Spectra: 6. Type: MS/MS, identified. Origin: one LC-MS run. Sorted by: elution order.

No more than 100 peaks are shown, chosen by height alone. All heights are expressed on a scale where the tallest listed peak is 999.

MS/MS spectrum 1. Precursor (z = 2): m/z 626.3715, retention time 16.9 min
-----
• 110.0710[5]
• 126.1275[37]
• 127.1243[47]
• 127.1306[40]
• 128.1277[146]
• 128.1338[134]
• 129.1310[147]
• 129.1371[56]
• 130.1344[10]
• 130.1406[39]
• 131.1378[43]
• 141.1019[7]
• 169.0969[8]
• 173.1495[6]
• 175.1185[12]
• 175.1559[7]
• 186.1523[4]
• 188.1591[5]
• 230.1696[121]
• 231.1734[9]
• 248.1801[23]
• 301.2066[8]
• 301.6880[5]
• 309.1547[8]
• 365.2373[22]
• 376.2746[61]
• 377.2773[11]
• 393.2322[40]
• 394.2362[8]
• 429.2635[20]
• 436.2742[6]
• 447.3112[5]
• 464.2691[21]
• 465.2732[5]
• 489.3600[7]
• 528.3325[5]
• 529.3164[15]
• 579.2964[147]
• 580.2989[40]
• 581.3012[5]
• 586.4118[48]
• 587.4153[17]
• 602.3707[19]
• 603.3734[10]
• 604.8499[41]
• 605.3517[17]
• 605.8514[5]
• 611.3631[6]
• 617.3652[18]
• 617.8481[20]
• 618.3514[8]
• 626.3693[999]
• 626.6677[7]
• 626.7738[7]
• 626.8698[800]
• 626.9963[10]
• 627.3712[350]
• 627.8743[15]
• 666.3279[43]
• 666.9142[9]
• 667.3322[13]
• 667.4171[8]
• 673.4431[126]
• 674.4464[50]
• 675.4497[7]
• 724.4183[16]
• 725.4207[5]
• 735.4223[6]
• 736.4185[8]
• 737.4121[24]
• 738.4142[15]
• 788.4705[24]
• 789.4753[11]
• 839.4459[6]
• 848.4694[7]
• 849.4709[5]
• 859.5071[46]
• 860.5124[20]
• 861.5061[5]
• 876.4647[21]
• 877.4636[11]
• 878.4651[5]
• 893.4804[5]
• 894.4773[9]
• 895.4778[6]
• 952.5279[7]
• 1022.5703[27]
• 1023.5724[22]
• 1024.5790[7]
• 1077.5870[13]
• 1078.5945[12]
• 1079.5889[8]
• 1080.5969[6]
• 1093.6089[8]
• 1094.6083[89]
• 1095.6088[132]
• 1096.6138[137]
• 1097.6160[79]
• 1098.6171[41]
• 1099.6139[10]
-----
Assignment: [TMT6plex]-YADSPLK[TMT6plex]
Assignment confidence: confident
Annotated peaks:
precursor(2+)	626.3693
precursor(2+) isotope	626.8698
precursor(2+) 2nd isotope	627.3712
b3	579.2964
tag reporter	129.1310
tag reporter	128.1277
tag reporter	128.1338
y4	673.4431
whole tag	230.1696
y1	376.2746
tag reporter	129.1371
y4 isotope	674.4464
y3	586.4118
tag reporter	127.1243
y6	859.5071
tag reporter	131.1378
b4	666.3279
b3 isotope	580.2989
b1	393.2322
tag reporter	127.1306
tag reporter	130.1406
tag reporter	126.1275
y5	788.4705
a1	365.2373
b2	464.2691
b6	876.4647
y6 isotope	860.5124
precursor-H2O(2+)	617.3652
y3 isotope	587.4153
precursor(2+) 3rd isotope	627.8743
b4 isotope	667.3322
y1 isotope	377.2773
b6 isotope	877.4636
y5 isotope	789.4753
tag reporter	130.1344
whole tag isotope	231.1734
b1 isotope	394.2362
y4 2nd isotope	675.4497
a6	848.4694
y2	489.3600
a2	436.2742
b3 2nd isotope	581.3012
b2 isotope	465.2732
a6 isotope	849.4709
b6 2nd isotope	878.4651

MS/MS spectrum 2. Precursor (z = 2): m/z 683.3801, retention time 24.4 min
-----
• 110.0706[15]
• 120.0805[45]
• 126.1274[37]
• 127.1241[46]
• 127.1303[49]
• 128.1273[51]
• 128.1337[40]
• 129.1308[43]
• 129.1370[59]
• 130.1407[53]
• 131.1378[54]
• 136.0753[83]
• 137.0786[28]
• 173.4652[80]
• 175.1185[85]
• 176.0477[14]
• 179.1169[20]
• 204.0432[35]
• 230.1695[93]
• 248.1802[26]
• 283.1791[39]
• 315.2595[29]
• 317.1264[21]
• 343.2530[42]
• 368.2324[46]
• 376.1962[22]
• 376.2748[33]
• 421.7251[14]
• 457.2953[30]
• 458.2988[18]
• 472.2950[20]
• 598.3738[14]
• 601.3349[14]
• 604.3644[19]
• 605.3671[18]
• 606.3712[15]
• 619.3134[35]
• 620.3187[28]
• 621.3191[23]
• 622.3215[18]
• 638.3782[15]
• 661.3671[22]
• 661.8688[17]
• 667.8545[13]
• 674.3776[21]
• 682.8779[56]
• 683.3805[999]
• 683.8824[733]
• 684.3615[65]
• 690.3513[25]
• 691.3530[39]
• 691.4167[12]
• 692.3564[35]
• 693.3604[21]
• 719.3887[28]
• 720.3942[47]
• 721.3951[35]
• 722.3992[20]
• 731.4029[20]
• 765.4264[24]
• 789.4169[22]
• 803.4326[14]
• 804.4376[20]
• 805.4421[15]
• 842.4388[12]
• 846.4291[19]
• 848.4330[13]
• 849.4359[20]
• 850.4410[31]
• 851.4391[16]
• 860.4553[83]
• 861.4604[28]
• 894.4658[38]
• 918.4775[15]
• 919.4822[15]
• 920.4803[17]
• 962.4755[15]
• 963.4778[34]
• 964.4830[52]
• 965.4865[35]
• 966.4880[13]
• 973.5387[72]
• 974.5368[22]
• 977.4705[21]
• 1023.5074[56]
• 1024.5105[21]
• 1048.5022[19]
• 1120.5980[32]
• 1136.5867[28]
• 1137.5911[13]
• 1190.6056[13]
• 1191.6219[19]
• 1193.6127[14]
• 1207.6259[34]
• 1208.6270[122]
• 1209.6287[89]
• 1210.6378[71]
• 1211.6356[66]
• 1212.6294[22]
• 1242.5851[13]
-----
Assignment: [TMT6plex]-LEESTALFAR
Assignment confidence: confident
Annotated peaks:
precursor(2+)	683.3805
precursor(2+) isotope	683.8824
whole tag	230.1695
y1	175.1185
b6	860.4553
b7	973.5387
tag reporter	129.1370
y9	1023.5074
tag reporter	131.1378
tag reporter	130.1407
tag reporter	128.1273
tag reporter	127.1303
tag reporter	127.1241
immonium F	120.0805
tag reporter	129.1308
b1	343.2530
tag reporter	128.1337
y8	894.4658
tag reporter	126.1274
b8	1120.5980
a1	315.2595
b6 isotope	861.4604
y7	765.4264
y3-NH3	376.1962
b7 isotope	974.5368
y6-NH3	661.3671
b5	789.4169
precursor-H2O(2+)	674.3776
y9 isotope	1024.5105
b2	472.2950
b3	601.3349
b6-H2O	842.4388

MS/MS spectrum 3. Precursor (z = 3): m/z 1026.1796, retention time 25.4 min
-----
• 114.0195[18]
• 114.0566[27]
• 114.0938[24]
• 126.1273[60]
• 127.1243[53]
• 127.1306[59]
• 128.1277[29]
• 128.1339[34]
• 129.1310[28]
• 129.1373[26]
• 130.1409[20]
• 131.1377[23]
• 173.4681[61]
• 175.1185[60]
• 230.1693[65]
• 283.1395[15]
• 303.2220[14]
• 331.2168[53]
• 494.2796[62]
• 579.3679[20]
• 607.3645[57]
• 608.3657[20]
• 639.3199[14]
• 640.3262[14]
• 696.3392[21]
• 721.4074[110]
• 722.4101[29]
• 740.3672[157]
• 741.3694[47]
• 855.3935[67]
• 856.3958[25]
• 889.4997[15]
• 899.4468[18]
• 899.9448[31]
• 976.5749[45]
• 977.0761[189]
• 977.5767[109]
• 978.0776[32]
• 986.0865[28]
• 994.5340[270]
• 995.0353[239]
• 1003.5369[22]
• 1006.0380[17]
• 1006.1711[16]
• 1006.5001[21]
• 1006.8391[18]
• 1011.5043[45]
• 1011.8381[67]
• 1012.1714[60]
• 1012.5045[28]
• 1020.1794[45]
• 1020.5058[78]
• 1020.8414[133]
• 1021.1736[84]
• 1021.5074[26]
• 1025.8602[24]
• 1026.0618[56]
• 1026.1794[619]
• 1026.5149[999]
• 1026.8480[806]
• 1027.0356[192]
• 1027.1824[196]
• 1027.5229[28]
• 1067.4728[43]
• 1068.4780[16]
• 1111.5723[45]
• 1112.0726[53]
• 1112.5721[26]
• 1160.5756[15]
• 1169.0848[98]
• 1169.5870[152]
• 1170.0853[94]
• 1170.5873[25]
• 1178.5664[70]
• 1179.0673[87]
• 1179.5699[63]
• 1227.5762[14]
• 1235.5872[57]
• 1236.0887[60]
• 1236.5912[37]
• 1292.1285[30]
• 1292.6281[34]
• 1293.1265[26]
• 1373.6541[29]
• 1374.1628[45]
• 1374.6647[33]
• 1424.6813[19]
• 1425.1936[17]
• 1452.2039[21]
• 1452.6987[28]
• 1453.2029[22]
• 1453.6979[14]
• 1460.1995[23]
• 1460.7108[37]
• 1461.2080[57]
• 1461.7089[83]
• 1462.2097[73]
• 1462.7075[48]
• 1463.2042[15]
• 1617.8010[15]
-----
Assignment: [TMT6plex]-TYINPANFEFVQTVRPDDTPTHER
Assignment confidence: confident
Annotated peaks:
precursor(3+) isotope	1026.5149
precursor(3+) 2nd isotope	1026.8480
precursor(3+)	1026.1794
precursor(3+) 3rd isotope	1027.1824
y6	740.3672
b18(2+) isotope	1169.5870
precursor-H2O(3+) 2nd isotope	1020.8414
b4	721.4074
b18(2+)	1169.0848
b18(2+) 2nd isotope	1170.0853
y20(2+) isotope	1179.0673
precursor-H2O(3+) 3rd isotope	1021.1736
precursor-H2O(3+) isotope	1020.5058
y20(2+)	1178.5664
y7	855.3935
whole tag	230.1693
y20(2+) 2nd isotope	1179.5699
b2	494.2796
y1	175.1185
y21(2+) isotope	1236.0887
tag reporter	126.1273
tag reporter	127.1306
b3	607.3645
y21(2+)	1235.5872
tag reporter	127.1243
b1	331.2168
b17(2+) isotope	1112.0726
y6 isotope	741.3694
y23(2+) isotope	1374.1628
b17(2+)	1111.5723
precursor-H2O(3+)	1020.1794
y9	1067.4728
y21(2+) 2nd isotope	1236.5912
y22(2+) isotope	1292.6281
tag reporter	128.1339
y23(2+) 2nd isotope	1374.6647
y15(2+) isotope	899.9448
y22(2+)	1292.1285
tag reporter	128.1277
b4 isotope	722.4101
y23(2+)	1373.6541
tag reporter	129.1310
y22(2+) 2nd isotope	1293.1265
tag reporter	129.1373
b17(2+) 2nd isotope	1112.5721
y7 isotope	856.3958
b18(2+) 3rd isotope	1170.5873
tag reporter	131.1377
b7	1003.5369
tag reporter	130.1409
b3 isotope	608.3657
a3	579.3679
y15(2+)	899.4468
y9 isotope	1068.4780
b6	889.4997
b18-NH3(2+)	1160.5756
internal-NPA	283.1395
a1	303.2220
y5	639.3199

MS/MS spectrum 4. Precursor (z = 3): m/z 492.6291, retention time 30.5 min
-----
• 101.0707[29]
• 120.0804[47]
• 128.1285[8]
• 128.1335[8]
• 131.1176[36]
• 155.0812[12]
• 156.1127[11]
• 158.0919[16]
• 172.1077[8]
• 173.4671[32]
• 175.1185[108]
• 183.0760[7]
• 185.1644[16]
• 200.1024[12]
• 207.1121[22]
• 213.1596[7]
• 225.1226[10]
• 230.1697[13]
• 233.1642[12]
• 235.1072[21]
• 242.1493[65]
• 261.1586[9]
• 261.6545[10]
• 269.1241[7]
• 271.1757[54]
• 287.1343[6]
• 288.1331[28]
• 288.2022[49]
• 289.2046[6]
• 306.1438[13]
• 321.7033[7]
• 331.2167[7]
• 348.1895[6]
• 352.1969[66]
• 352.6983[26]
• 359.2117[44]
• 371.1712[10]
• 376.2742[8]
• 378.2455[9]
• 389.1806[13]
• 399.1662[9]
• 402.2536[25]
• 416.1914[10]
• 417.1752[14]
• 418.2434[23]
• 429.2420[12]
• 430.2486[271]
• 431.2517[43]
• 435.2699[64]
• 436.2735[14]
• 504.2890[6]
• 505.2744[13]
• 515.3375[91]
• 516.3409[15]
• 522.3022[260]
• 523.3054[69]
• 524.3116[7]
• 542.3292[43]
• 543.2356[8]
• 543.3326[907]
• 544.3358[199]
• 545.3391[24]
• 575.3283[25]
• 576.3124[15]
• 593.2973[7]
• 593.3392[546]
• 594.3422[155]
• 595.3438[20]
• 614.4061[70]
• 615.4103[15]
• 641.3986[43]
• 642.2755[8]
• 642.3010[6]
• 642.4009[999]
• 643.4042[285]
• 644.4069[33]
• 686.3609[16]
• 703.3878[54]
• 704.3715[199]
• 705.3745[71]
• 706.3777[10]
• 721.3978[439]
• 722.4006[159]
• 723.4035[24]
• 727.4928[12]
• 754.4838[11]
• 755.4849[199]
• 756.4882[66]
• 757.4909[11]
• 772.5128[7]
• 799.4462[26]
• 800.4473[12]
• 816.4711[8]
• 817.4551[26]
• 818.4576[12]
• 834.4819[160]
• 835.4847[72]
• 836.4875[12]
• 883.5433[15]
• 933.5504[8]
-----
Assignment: [TMT6plex]-EALVLQASFLR
Assignment confidence: confident
Annotated peaks:
b4	642.4009
b3	543.3326
y5	593.3392
y6	721.3978
b4 isotope	643.4042
b2	430.2486
y4	522.3022
b5	755.4849
b3 isotope	544.3358
y6-NH3	704.3715
y7	834.4819
y6 isotope	722.4006
y5 isotope	594.3422
y1	175.1185
a3	515.3375
y7 isotope	835.4847
y6-NH3 isotope	705.3745
a4	614.4061
y4 isotope	523.3054
y6-H2O(2+)	352.1969
b5 isotope	756.4882
internal-LQ	242.1493
y3	435.2699
y2-NH3	271.1757
y6-H2O	703.3878
y2	288.2022
immonium F	120.0804
b1	359.2117
b2 isotope	431.2517
b4 2nd isotope	644.4069
immonium Q	101.0707
internal-ASF-H2O	288.1331
y6-H2O(2+) isotope	352.6983
y7-NH3	817.4551
y5-H2O	575.3283
a2	402.2536
y6 2nd isotope	723.4035
b3 2nd isotope	545.3391
y3-NH3	418.2434
internal-SF-CO	207.1121
internal-SF	235.1072
y5 2nd isotope	595.3438
internal-LV-CO	185.1644
y1-NH3	158.0919
b6	883.5433
a3 isotope	516.3409
a4 isotope	615.4103
y5-NH3	576.3124
y3 isotope	436.2735
y4-NH3	505.2744
internal-ASF	306.1438
whole tag	230.1697
internal-QA	200.1024
y7 2nd isotope	836.4875
internal-FL-CO	233.1642
y7-NH3 isotope	818.4576
a5	727.4928
b5 2nd isotope	757.4909
y6-NH3 2nd isotope	706.3777
y4(2+)	261.6545
internal-FL	261.1586
internal-QA-CO	172.1077
tag reporter	128.1335
tag reporter	128.1285
y8	933.5504
y7-H2O	816.4711
internal-QAS-H2O	269.1241
a1	331.2167
internal-LV	213.1596
y4 2nd isotope	524.3116
y4-H2O	504.2890
internal-QAS	287.1343
internal-SFL	348.1895
y2 isotope	289.2046

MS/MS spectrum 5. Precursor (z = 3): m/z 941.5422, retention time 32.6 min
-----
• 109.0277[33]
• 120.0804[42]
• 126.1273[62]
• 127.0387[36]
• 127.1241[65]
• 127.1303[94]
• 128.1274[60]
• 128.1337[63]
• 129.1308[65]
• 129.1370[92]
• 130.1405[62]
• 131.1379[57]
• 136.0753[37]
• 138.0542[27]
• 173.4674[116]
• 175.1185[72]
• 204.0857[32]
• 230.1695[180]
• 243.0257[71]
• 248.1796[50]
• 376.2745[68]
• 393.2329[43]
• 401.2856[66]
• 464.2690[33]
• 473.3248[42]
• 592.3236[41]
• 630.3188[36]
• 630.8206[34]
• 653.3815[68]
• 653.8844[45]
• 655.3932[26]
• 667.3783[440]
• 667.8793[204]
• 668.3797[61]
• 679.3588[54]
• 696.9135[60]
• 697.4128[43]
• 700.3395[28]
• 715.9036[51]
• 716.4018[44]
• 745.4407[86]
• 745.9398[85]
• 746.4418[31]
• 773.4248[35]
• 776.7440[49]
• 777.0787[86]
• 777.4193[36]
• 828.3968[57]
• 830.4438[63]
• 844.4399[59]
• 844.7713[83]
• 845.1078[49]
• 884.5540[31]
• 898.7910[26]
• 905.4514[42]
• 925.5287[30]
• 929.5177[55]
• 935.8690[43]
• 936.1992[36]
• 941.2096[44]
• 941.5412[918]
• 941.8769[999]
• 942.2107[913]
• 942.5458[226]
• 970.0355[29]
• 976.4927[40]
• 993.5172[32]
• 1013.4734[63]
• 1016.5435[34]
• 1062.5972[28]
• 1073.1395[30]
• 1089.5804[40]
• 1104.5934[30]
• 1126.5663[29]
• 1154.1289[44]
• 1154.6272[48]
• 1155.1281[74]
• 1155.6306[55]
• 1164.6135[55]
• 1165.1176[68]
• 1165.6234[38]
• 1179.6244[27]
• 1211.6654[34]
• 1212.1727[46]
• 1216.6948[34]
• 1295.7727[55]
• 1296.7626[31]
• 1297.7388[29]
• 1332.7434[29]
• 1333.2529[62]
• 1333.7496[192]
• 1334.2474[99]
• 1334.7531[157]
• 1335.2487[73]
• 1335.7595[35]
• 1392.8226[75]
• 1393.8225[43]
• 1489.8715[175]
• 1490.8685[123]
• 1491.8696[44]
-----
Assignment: [TMT6plex]-YAQSPEAK[TMT6plex]PPPSQVLAALDLIR
Assignment confidence: confident
Annotated peaks:
precursor(3+) isotope	941.8769
precursor(3+)	941.5412
precursor(3+) 2nd isotope	942.2107
b8(2+)	667.3783
precursor(3+) 3rd isotope	942.5458
b8(2+) isotope	667.8793
b8	1333.7496
whole tag	230.1695
y14	1489.8715
b8 isotope	1334.7531
y14 isotope	1490.8685
tag reporter	127.1303
tag reporter	129.1370
y14(2+)	745.4407
y14(2+) isotope	745.9398
y13	1392.8226
y1	175.1185
y3	401.2856
tag reporter	127.1241
tag reporter	129.1308
tag reporter	128.1337
tag reporter	126.1273
tag reporter	130.1405
b8(2+) 2nd isotope	668.3797
y13(2+)	696.9135
tag reporter	128.1274
tag reporter	131.1379
y12	1295.7727
b4	679.3588
b9(2+)	715.9036
b19(2+) isotope	1212.1727
y14 2nd isotope	1491.8696
b9(2+) isotope	716.4018
b1	393.2329
precursor-NH3(3+)	935.8690
y13 isotope	1393.8225
y13(2+) isotope	697.4128
b6	905.4514
b3	592.3236
b7	976.4927
immonium Y	136.0753
precursor-NH3(3+) isotope	936.1992
b8 2nd isotope	1335.7595
b19(2+)	1211.6654
b2	464.2690
y14(2+) 2nd isotope	746.4418
y8	884.5540
b14(2+)	970.0355
internal-PEAK[TMT6plex]	655.3932

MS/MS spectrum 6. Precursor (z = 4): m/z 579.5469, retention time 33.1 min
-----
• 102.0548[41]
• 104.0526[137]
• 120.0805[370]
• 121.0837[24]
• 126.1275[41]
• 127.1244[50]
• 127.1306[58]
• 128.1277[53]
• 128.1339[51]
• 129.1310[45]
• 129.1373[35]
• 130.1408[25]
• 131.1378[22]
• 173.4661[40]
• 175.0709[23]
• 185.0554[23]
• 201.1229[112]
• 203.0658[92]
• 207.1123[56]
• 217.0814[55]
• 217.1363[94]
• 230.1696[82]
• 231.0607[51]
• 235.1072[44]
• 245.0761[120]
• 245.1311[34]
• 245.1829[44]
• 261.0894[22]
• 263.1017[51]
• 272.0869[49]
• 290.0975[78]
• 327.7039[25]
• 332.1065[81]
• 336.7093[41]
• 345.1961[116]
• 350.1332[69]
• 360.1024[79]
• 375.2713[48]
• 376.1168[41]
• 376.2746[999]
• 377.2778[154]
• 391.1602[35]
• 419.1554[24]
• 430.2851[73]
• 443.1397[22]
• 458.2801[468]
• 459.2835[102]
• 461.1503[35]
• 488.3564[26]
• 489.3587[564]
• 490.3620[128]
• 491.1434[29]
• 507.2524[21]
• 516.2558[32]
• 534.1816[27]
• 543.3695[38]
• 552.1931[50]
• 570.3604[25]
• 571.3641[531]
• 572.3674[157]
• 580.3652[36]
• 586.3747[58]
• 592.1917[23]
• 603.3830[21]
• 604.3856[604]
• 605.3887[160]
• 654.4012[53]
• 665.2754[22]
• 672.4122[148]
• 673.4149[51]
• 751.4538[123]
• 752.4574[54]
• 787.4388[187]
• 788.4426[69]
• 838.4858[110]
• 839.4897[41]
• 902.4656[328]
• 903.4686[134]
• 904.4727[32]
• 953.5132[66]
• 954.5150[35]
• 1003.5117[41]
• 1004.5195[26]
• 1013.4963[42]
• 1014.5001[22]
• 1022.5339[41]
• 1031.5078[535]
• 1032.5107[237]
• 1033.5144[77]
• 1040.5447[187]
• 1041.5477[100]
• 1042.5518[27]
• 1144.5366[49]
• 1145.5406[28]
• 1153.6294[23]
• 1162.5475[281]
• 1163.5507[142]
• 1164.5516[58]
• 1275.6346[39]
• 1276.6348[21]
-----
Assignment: [TMT6plex]-DIITDDEMISDSFDLK[TMT6plex]
Assignment confidence: confident
Annotated peaks:
y1	376.2746
y3	604.3856
y2	489.3587
b7	1031.5078
b3	571.3641
b2	458.2801
immonium F	120.0805
b6	902.4656
b8	1162.5475
b7 isotope	1032.5107
y7	1040.5447
b5	787.4388
y3 isotope	605.3887
b3 isotope	572.3674
y1 isotope	377.2778
b4	672.4122
b8 isotope	1163.5507
immonium M	104.0526
b6 isotope	903.4686
y2 isotope	490.3620
y4	751.4538
internal-DE	245.0761
b1	345.1961
internal-IS	201.1229
y5	838.4858
b2 isotope	459.2835
y7 isotope	1041.5477
internal-MI-CO	217.1363
internal-SD	203.0658
whole tag	230.1696
internal-TDD	332.1065
internal-DDE	360.1024
internal-SDS	290.0975
b7 2nd isotope	1033.5144
a2	430.2851
internal-DSF	350.1332
b5 isotope	788.4426
y6	953.5132
y3-H2O	586.3747
tag reporter	127.1306
b8 2nd isotope	1164.5516
internal-SF-CO	207.1123
internal-TD	217.0814
y4 isotope	752.4574
tag reporter	128.1277
b4-H2O	654.4012
internal-FD	263.1017
tag reporter	128.1339
internal-DD	231.0607
b4 isotope	673.4149
tag reporter	127.1244
b8-H2O	1144.5366
internal-SDS-H2O	272.0869
tag reporter	129.1310
y2(2+)	245.1829
internal-SF	235.1072
b7-H2O	1013.4963
y5 isotope	839.4897
y7-H2O	1022.5339
immonium E	102.0548
a7	1003.5117
internal-DEM	376.1168
tag reporter	126.1275
b9	1275.6346
a3	543.3695
y6 isotope	954.5150
internal-TDDE	461.1503
tag reporter	129.1373
internal-MI	245.1311
b6 2nd isotope	904.4727
internal-DDEM	491.1434
b8-H2O isotope	1145.5406
y7 2nd isotope	1042.5518
a7 isotope	1004.5195
tag reporter	130.1408
immonium F isotope	121.0837
internal-SD-H2O	185.0554
y8	1153.6294
internal-SD-CO	175.0709
tag reporter	131.1378
internal-EM	261.0894
b7-H2O isotope	1014.5001
b9 isotope	1276.6348

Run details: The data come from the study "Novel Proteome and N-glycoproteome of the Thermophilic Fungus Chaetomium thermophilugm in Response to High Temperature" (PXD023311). The specimen is from Thermochaetoides thermophila. The sample: strain: CGMCC 3.17990; material: mycelium; medium: CCM medium; time: 3 days growth; temperature: 30, 50 and 55 °C mixed in one TMT set; fraction: 3. Proteins were proteolysed with trypsin. Instrument = Q Exactive Plus; fragmentation = HCD.